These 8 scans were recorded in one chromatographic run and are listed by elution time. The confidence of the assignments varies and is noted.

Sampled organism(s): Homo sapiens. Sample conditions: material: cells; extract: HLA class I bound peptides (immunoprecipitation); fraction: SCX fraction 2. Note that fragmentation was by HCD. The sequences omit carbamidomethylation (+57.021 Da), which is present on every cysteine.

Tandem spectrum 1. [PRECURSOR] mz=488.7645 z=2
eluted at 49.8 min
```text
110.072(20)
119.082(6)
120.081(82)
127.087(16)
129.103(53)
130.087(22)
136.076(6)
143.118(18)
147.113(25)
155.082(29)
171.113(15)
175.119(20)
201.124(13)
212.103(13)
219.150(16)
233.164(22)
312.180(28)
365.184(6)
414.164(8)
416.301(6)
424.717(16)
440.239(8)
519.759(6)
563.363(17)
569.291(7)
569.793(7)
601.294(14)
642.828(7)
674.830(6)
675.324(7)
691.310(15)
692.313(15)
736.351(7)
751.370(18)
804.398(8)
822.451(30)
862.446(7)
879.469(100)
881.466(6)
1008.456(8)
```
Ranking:
- PGGSDFLRK	99%
Calculated monoisotopic mass: 975.5138 Da; Precursor error: +0.7 ppm; Explained intensity: 57%
Identified fragments: 120.081 imm F, 127.087 a(2), 129.103 y(1)-H2O, 130.087 y(1)-NH3, 147.113 y(1), 155.082 b(2), 212.103 b(3), 414.164 b(5), 416.301 y(3), 440.239 y(8)^2, 563.363 y(4), 822.451 y(7), 862.446 y(8)-NH3, 879.469 y(8)

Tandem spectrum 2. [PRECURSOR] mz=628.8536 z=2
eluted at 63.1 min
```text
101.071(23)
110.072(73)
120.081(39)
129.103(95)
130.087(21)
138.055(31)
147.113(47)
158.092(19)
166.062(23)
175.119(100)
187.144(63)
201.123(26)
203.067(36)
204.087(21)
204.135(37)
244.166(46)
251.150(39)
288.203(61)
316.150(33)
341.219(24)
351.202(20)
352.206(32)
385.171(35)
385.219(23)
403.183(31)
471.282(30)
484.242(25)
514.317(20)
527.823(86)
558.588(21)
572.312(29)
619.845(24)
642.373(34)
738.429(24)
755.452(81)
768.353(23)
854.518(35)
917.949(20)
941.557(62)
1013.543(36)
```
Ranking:
- SDLSVIQRNPK	99%
Calculated monoisotopic mass: 1255.6884 Da; Precursor error: +3.3 ppm; Explained intensity: 57%
Identified fragments: 101.071 imm Q, 129.103 y(1)-H2O, 130.087 y(1)-NH3, 147.113 y(1), 201.123 int. LS, 203.067 b(2), 244.166 y(2), 316.150 b(3), 341.219 int. VIQ, 385.171 b(4)-H2O, 403.183 b(4), 471.282 y(8)^2, 484.242 b(5)-H2O, 514.317 y(4), 527.823 y(9)^2, 619.845 p-H2O^2, 642.373 y(5), 738.429 y(6)-NH3, 755.452 y(6), 854.518 y(7), 941.557 y(8), 1013.543 b(9)

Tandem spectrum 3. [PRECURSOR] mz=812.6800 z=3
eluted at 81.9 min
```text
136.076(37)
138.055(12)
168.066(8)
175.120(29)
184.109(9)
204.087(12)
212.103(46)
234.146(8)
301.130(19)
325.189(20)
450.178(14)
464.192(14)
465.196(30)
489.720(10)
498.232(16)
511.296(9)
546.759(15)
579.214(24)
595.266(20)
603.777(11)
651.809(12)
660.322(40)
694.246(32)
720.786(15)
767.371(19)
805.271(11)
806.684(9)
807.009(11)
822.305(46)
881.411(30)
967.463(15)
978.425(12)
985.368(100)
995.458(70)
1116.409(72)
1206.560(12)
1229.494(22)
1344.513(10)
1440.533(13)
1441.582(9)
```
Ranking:
- YRTTSSANNPNLMYQDECDR isolated at M+1	90%
Calculated monoisotopic mass: 2434.0278 Da; Explained intensity: 81%
Identified fragments: 136.076 imm Y, 175.120 y(1), 184.109 int. NP-CO, 212.103 int. NP, 325.189 int. PNL, 450.178 y(3), 489.720 b(9)-NH3^2, 498.232 b(9)^2, 546.759 b(10)^2, 579.214 y(4), 595.266 b(11)-NH3^2, 603.777 b(11)^2, 651.809 b(12)-NH3^2, 660.322 b(12)^2, 694.246 y(5), 767.371 b(7), 805.271 y(6)-NH3, 806.684 p-NH3^3, 822.305 y(6), 881.411 b(8), 967.463 a(9), 978.425 b(9)-NH3, 985.368 y(7), 995.458 b(9), 1116.409 y(8), 1206.560 b(11), 1229.494 y(9)

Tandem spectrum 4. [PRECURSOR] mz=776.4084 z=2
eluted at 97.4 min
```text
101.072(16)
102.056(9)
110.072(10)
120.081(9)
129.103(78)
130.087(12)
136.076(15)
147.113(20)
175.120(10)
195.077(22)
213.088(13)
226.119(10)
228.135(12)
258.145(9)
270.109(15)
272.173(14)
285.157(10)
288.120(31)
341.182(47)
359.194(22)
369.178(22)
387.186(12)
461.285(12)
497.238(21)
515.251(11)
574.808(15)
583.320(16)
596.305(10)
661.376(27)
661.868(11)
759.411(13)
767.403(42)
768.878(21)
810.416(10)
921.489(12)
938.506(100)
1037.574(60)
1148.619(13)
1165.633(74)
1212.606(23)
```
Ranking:
- ETGVQVYNSLTGRK	99%
Calculated monoisotopic mass: 1550.8053 Da; Precursor error: -1.9 ppm; Explained intensity: 75%
Identified fragments: 101.072 imm Q, 102.056 a(1), 129.103 y(1)-H2O, 130.087 y(1)-NH3, 136.076 imm Y, 147.113 y(1), 213.088 b(2)-H2O, 228.135 int. VQ, 258.145 int. TGV, 270.109 b(3)-H2O, 285.157 int. GVQ, 288.120 b(3), 359.194 a(4), 369.178 b(4)-H2O, 387.186 b(4), 461.285 y(4), 497.238 b(5)-H2O, 515.251 b(5), 574.808 y(10)-NH3^2, 583.320 y(10)^2, 596.305 b(6)-H2O, 767.403 p-H2O^2, 921.489 y(8)-NH3, 938.506 y(8), 1037.574 y(9), 1148.619 y(10)-NH3, 1165.633 y(10)

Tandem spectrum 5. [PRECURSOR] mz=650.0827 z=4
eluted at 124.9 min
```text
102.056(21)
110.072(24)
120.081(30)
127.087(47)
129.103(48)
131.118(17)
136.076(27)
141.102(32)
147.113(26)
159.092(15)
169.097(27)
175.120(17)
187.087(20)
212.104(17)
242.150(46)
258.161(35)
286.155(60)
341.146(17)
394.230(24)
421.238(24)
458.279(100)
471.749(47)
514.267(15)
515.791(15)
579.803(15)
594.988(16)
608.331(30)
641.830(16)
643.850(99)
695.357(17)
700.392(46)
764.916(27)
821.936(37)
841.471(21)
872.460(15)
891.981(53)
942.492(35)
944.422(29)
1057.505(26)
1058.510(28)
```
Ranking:
- VWLDPNETNEIANAN[Deamidated]SRQQIRK	90%
Calculated monoisotopic mass: 2596.2994 Da; Precursor error: +0.9 ppm; Explained intensity: 54%
Identified fragments: 102.056 imm E, 129.103 y(1)-H2O, 147.113 y(1), 159.092 imm W, 212.104 int. PN, 242.150 int. QI, 258.161 a(2), 286.155 b(2), 341.146 int. PNE, 458.279 y(7)^2, 514.267 b(4), 515.791 y(8)^2, 608.331 y(10)^2, 643.850 y(11)^2, 695.357 y(18)^3, 700.392 y(12)^2, 764.916 y(13)^2, 821.936 y(14)^2, 872.460 y(15)^2

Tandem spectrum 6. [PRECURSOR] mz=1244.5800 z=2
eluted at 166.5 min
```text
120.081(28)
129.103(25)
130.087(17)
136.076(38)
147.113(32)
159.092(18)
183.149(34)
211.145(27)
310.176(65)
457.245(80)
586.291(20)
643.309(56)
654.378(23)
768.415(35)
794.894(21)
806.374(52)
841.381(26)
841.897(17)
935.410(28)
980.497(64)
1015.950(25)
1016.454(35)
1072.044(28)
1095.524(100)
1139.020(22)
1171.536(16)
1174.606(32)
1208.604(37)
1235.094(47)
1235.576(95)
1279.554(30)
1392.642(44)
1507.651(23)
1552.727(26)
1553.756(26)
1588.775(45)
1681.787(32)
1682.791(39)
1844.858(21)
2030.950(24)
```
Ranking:
- PIWTRNPDDITNEEYGEFYK isolated at M+1	90%
Calculated monoisotopic mass: 2486.1390 Da; Explained intensity: 86%
Identified fragments: 120.081 imm F, 129.103 y(1)-H2O, 130.087 y(1)-NH3, 136.076 imm Y, 147.113 y(1), 159.092 imm W, 183.149 a(2), 211.145 b(2), 310.176 y(2), 457.245 y(3), 586.291 y(4), 643.309 y(5), 654.378 b(5), 768.415 b(6), 806.374 y(6), 841.381 b(14)^2, 935.410 y(7), 980.497 b(8), 1015.950 b(17)^2, 1016.454 b(17)^2 isotope, 1095.524 b(9), 1139.020 y(18)^2, 1208.604 b(10), 1235.094 p-H2O^2, 1235.576 p-NH3^2, 1279.554 y(10), 1392.642 y(11), 1507.651 y(12), 1552.727 b(13), 1681.787 b(14), 1682.791 b(14) isotope, 1844.858 b(15)

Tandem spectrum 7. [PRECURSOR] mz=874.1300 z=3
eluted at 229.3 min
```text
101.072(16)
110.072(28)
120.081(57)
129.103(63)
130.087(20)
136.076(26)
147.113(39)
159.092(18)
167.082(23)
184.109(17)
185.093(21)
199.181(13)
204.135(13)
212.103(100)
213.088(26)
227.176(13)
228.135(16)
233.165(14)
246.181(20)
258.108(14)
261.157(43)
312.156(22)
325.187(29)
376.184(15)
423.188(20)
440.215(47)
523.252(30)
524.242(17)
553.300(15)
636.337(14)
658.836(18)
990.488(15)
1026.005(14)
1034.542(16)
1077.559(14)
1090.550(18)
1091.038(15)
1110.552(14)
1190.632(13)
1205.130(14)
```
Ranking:
- PNLDLLEQQHQLIQEALIFDNK isolated at M+1	80%
- other	20%
Identified fragments: 101.072 imm Q, 110.072 imm H, 120.081 imm F, 129.103 y(1)-H2O, 130.087 y(1)-NH3, 147.113 y(1), 184.109 a(2), 199.181 int. LL-CO, 212.103 b(2), 227.176 int. LL, 228.135 int. NL, 258.108 int. EQ, 261.157 y(2), 325.187 b(3), 376.184 y(3), 423.188 b(4)-NH3, 440.215 b(4), 523.252 y(4), 553.300 b(5), 636.337 y(5), 658.836 b(11)^2, 1077.559 y(9)

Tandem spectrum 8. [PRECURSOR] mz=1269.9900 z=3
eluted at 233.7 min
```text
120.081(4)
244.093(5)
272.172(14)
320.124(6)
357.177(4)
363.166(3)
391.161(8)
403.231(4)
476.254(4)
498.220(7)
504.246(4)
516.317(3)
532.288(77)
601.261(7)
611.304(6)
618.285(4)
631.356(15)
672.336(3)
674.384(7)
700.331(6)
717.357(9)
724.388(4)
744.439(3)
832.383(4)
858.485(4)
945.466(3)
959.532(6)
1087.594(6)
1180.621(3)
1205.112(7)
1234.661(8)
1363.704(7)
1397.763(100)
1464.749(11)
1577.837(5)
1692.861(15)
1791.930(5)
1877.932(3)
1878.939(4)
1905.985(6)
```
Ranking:
- [Carbamyl]-ISQIVSSITASLRFDGALNVDLTEFQTNLVPYPR	90%
Calculated monoisotopic mass: 3806.9843 Da; Precursor error: -9.5 ppm; Explained intensity: 54%
Identified fragments: 120.081 imm F, 244.093 int. DGA, 272.172 y(2), 320.124 int. FDG, 357.177 int. DGAL, 391.161 int. FDGA, 532.288 y(4), 631.356 y(5), 744.439 y(6), 858.485 y(7), 959.532 y(8), 1087.594 y(9), 1205.112 y(21)^2, 1234.661 y(10), 1363.704 y(11), 1464.749 y(12), 1577.837 y(13), 1692.861 y(14), 1791.930 y(15), 1905.985 y(16)